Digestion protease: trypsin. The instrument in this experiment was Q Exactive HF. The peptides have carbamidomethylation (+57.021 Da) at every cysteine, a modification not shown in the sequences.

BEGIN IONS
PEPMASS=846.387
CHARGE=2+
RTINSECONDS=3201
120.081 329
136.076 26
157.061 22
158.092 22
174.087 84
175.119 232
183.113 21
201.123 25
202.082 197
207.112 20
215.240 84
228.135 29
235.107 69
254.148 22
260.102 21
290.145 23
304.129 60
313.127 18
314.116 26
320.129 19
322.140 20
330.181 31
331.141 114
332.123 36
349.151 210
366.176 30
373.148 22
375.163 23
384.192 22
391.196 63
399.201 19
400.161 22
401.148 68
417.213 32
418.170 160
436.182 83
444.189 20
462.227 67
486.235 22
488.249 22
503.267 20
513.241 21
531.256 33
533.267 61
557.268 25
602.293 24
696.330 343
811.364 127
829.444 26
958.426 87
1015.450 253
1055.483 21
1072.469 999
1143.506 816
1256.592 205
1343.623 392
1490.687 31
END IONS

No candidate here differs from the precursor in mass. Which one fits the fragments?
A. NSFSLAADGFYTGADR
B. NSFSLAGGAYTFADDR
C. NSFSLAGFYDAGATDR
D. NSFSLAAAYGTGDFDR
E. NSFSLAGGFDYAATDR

Best fit: E

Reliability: 99%
Marked peaks: y10 1072.469, y11 1143.506, y13 1343.623, y6 696.330, F immonium 120.081, y9 1015.450, y1 175.119, b3 349.151, y12 1256.592, b2 202.082, b4-18 418.170, y7 811.364, b3-18 331.141, y8 958.426, a2 174.087, b4 436.182, internal SF 235.107, y4 462.227, y3 391.196, y5 533.267, internal SFS-18 304.129, b3-17 332.123, b5-18 531.256, y14 1490.687, Y immonium 136.076, internal SL 201.123, b6-18 602.293, y2 290.145, y1-17 158.092, internal SL-18 183.113, internal SFS 322.140, internal SF-28 207.112